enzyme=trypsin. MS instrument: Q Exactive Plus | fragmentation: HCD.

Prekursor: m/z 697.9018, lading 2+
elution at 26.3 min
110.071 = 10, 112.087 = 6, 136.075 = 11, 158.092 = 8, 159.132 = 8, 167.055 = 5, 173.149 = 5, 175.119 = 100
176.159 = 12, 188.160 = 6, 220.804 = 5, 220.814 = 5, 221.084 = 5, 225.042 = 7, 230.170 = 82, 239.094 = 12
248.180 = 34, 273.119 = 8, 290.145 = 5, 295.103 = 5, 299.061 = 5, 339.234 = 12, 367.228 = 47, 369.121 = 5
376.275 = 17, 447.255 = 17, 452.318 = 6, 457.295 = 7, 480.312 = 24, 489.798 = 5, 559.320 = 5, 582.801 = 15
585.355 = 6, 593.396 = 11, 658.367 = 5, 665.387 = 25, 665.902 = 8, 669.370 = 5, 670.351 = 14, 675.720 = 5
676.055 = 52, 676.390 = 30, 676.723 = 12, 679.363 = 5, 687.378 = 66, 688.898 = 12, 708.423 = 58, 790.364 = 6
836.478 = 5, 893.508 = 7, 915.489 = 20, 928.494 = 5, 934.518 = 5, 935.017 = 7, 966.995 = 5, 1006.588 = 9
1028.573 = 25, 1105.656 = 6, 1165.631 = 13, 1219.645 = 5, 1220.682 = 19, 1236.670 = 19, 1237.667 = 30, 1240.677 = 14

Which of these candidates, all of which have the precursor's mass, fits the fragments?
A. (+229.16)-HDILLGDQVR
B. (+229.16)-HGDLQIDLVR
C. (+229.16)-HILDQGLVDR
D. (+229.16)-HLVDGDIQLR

Pick C, (+229.16)-HILDQGLVDR. Matched b and y ions: 6 for A, 6 for B, 16 for C and 6 for D.

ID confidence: very high, 99%
Marked peaks: 175.119 = y1; 290.145 = y2; 559.320 = y5; 687.378 = y6; 915.489 = y8; 1028.573 = y9; 367.228 = b1; 480.312 = b2; 593.396 = b3; 708.423 = b4; 836.478 = b5; 893.508 = b6; 447.255 = b6++; 1006.588 = b7; 1105.656 = b8; 1220.682 = b9; 158.092 = y1-NH3; 273.119 = y2-NH3; 669.370 = y6-H2O; 670.351 = y6-NH3; 339.234 = a1; 452.318 = a2; 688.898 = precursor-H2O++; 110.071 = imm H; 112.087 = imm R-NH3; 230.170 = intact tag